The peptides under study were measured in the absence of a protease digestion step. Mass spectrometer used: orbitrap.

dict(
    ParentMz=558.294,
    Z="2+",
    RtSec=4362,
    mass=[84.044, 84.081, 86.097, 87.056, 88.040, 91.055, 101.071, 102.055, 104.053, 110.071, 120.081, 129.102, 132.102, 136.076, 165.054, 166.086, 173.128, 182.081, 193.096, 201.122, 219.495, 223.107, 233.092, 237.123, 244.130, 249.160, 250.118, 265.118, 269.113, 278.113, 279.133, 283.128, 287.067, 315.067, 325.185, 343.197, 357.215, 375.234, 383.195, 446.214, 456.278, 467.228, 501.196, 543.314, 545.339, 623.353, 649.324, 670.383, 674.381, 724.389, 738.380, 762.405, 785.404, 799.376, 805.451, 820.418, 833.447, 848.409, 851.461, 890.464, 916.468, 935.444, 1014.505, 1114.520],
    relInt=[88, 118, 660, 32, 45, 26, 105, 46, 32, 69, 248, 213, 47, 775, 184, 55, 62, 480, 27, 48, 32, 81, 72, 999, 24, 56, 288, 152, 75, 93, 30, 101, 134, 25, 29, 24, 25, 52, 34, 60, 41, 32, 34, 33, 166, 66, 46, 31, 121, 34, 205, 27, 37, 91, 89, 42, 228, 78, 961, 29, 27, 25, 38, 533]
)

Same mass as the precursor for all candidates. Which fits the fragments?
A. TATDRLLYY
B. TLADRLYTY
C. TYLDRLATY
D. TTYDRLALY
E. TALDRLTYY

(C)

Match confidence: high, 90%
Identified fragments:
ion	m/z
y1	182.081
y2	283.128
y5	623.353
y6	738.380
y7	851.461
y8	1014.505
b2	265.118
b5	649.324
b6	762.405
b7	833.447
a2	237.123
a7	805.451
imm(L/I)	86.097
imm(D)	88.040
imm(Y)	136.076